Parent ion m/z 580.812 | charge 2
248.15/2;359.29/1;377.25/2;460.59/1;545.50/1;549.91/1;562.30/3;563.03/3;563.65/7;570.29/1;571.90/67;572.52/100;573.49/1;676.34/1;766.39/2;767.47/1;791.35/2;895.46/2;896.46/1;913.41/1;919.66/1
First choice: QLKDAIDETK
Chance of being right: 99%
Formula: C49H85N13O19
Calculated mass: 1159.6085 Da
Explained intensity: 36%
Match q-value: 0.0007
From protein: Platelet-activating factor acetylhydrolase (Pla2g7, Q60963)
Location: 256-265
Protein's organism: Mus musculus
Neutral mass: 1159.609 Da
Residues the ladder does not order: Q1-E8, T9-K10
Interpreted peaks:
248.15 y2 +TK
913.41 b8
895.46 b8-18
571.90 p-18(2+)

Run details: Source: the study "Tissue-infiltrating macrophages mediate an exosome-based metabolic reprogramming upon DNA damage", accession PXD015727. Organism(s): Mus musculus. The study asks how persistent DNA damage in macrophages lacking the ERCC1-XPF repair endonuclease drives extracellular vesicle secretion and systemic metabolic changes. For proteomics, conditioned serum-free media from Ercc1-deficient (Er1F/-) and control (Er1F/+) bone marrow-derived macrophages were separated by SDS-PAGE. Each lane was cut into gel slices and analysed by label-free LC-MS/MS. Recorded for this sample: run type: fraction series; material: bone marrow-derived macrophage conditioned medium; medium: serum-free medium; time: 24 hours culture; extract: SDS-PAGE gel slices, in-gel trypsin digest. The proteins had been digested by trypsin. Spectra were acquired on LTQ Orbitrap. Fragments were measured at unit resolution, so match them within 0.5 m/z.